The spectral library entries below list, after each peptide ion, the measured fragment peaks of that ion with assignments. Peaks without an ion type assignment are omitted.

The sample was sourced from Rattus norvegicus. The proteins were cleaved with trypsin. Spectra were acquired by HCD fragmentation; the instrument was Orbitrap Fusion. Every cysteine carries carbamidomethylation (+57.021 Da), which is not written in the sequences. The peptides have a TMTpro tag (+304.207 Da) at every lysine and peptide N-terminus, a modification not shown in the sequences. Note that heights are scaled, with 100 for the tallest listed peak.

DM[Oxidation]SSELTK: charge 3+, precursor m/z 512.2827
305.215	59	cleaved tag
392.247	6	a1
420.242	100	b1
451.321	100	y1
503.279	16	b2-64
534.358	6	y2-18
552.369	84	y2
567.278	40	b2
590.311	17	b3-64
636.298	13	b3-18
654.309	22	b3
665.452	13	y3
677.343	7	b4-64
723.331	18	b4-18
806.386	26	b5-64
870.385	25	b5
Conf.: very strong

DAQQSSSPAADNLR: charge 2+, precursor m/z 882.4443
158.092	5	y1-17
169.097	4	int PA
175.119	35	y1
240.134	4	int PAA
271.176	5	y2-17
288.203	7	y2
305.214	9	cleaved tag
355.161	12	int PAAD
385.219	12	y3-17
402.246	100	y3
420.241	51	b1
463.283	6	a2
469.204	4	int PAADN
491.278	18	b2
500.246	5	y4-17
517.273	9	y4
582.288	4	int PAADNL
588.310	6	y5
591.342	7	a3
619.337	24	b3
719.400	4	a4
739.373	8	y7-17
747.396	16	b4
756.400	24	y7
834.427	9	b5
843.431	10	y8
873.440	7	parent-18^2
873.934	11	parent-17^2
903.449	5	b6-18
921.459	7	b6
930.463	9	y9
980.496	3	a7
990.480	8	b7-18
1008.491	13	b7
1017.495	18	y10
1128.529	5	y11-17
1145.554	9	y11
1176.580	4	b9
1256.589	3	y12-17
1273.612	7	y12
1344.649	48	y13
1362.645	6	b11
Conf.: very strong

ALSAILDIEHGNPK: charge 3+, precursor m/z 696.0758
195.088	12	int HG
201.123	5	int LS
229.118	4	int LD
249.098	5	int EH-18
267.109	8	int EH
272.160	3	int LSA
274.690	3	y2^2
305.214	11	cleaved tag
309.130	11	int HGN
324.130	4	int EHG
342.202	6	int ILD
348.256	4	a1
376.251	19	b1
428.751	17	y5^2
438.173	3	int EHGN
451.320	21	y1
489.335	16	b2
548.372	100	y2
558.357	5	b3-18
576.367	17	b3
629.394	8	b4-18
645.389	3	y3-17
647.404	57	b4
662.415	12	y3
684.396	5	b10^2
690.402	3	parent-17^3
712.907	7	b11^2
719.437	32	y4
732.493	3	a5
747.418	3	y11-17^2
755.931	4	y11^2
760.488	39	b5
769.928	5	b12^2
856.495	12	y5
873.572	11	b6
985.539	4	y6
988.599	44	b7
1101.683	7	b8
1213.651	3	y8
1230.726	13	b9
1326.734	3	y9
Conf.: very strong

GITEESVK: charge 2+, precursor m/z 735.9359
305.214	38	cleaved tag
334.241	5	a1
362.236	51	b1
447.325	28	a2
451.320	100	y1
475.320	46	b2
548.372	4	a3
550.388	20	y2
576.368	24	b3
619.410	3	y3-18
637.420	49	y3
677.415	8	a4
705.410	39	b4
726.931	6	parent-18^2
748.452	5	y4-18
766.463	24	y4
806.457	11	a5
834.453	49	b5
877.493	3	y5-18
893.490	7	a6
895.505	14	y5
903.474	16	b6-18
921.485	42	b6
992.558	9	a7
996.553	25	y6
1002.542	18	b7-18
1020.553	23	b7
1109.637	5	y7
Conf.: very strong

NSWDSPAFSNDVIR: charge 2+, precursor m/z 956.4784
120.081	11	F immonium
158.092	11	y1-17
175.119	80	y1
230.077	6	int ND
256.129	6	int SPA
271.176	13	y2-17
288.203	13	y2
305.214	24	cleaved tag
317.109	12	int SND
387.271	100	y3
391.262	19	a1
416.177	7	int SNDV
419.257	55	b1
464.177	11	int FSND
478.294	16	a2
485.271	5	y4-17
502.298	10	y4
506.289	33	b2
599.315	6	y5-17
616.341	8	y5
632.267	13	int PAFSND
664.373	12	a3
692.367	10	b3
703.373	13	y6
790.368	6	b4-17
807.395	56	b4
850.439	7	y7
866.432	6	a5
876.416	7	b5-18
894.426	24	b5
1018.531	27	y9
1019.533	33	y9 13C
1062.516	15	b7
1105.562	95	y10
1220.589	9	y11
Conf.: very strong